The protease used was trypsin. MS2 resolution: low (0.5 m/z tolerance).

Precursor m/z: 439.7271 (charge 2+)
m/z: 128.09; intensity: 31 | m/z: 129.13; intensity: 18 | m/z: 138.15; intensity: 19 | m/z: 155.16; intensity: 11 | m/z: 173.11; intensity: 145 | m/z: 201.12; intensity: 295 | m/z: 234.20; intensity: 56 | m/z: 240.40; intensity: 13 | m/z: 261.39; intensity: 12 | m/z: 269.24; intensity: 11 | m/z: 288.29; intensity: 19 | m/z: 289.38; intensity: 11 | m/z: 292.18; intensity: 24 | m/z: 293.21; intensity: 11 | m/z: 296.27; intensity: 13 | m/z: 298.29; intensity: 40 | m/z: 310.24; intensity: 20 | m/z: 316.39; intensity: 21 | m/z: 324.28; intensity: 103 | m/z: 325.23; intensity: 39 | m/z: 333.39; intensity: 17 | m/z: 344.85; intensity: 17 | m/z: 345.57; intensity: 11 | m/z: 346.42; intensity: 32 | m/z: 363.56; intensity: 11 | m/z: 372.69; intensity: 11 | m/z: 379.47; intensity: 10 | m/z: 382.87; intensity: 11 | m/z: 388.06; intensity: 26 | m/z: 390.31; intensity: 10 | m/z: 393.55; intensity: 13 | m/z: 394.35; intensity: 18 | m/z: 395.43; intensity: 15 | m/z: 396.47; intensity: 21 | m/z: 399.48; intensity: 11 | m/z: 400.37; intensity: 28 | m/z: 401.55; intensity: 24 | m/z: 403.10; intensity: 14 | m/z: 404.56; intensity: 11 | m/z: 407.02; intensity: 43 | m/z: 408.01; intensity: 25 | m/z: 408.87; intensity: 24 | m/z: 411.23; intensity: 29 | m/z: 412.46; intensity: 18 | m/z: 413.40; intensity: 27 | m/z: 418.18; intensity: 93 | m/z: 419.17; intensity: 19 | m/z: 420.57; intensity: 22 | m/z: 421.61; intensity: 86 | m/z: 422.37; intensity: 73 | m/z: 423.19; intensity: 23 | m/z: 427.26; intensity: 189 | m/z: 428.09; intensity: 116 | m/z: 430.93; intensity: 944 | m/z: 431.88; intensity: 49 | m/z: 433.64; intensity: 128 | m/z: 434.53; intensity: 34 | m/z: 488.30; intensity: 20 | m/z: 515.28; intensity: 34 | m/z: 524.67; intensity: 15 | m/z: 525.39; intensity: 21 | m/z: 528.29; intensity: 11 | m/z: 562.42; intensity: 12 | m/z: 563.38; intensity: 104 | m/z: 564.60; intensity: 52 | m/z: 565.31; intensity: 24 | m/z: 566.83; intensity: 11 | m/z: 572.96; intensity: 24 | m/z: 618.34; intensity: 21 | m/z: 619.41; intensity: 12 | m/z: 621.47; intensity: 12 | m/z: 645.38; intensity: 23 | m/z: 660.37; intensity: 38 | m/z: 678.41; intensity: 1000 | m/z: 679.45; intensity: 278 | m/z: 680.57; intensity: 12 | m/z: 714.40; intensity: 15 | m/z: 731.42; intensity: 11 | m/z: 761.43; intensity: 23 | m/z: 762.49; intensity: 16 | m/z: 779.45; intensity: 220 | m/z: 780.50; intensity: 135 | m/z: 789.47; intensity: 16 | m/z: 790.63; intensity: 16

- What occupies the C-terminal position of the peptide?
  K (lysine).

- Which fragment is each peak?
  {"a2": 173.11, "b2": 201.12, "y2": 234.20, "b3-H2O": 298.29, "b4-H2O": 427.26, "p-H2O²⁺": 430.93, "y5": 563.38, "b6": 645.38, "y6-H2O": 660.37, "y6": 678.41, "y6 iso1": 679.45, "y7-H2O": 761.43, "y7": 779.45, "y7 iso1": 780.50}

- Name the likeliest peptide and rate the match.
  VTDETVSK, probability 0.99

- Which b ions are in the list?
  b2 and b6.

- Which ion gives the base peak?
  The peak at m/z 678.41 is y6: the last 6 residues (DETVSK), charge 1+.

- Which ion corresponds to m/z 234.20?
  m/z 234.20: y2, the last 2 residues (SK), charge 1+.